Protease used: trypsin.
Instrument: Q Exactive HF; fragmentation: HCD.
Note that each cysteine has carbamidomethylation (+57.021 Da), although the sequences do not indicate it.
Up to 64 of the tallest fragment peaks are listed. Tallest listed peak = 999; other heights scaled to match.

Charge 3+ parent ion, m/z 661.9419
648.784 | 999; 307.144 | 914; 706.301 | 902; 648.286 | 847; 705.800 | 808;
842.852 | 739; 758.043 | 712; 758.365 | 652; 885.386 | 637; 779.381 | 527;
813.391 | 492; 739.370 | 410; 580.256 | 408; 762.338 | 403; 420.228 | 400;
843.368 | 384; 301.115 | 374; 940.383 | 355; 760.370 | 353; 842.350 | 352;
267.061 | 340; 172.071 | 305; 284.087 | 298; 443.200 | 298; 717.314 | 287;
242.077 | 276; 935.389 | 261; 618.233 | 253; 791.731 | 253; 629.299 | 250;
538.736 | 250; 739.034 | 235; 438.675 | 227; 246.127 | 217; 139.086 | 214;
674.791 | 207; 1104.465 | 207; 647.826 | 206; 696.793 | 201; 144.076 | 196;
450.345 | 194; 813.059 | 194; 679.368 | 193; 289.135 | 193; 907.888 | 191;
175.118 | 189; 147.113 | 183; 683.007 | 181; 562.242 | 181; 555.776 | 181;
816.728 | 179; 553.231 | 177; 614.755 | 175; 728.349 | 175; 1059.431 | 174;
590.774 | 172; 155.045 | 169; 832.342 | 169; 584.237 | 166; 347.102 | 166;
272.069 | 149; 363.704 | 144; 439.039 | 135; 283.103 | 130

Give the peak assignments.
147.11: y1 | 307.14: y2 | 420.23: y3 | 580.26: y4 | 717.31: y5 | 590.77: y9(2+) | 648.29: y10(2+) | 705.80: y11(2+) | 762.34: y12(2+) | 842.35: y13(2+) | 935.39: y15(2+) | 172.07: b2 | 301.12: b3 | 289.14: y2-H2O | 696.79: y11-H2O(2+) | 155.05: b2-NH3 | 283.10: b3-H2O | 284.09: b3-NH3 | 144.08: a2 | 347.10: int GEC | 648.78: y10(2+)+i | 706.30: y11(2+)+i

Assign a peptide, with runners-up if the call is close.
NGECIN(deam)DRGSYHCICK
Posterior probability: 0.99

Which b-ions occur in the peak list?
b2 and b3.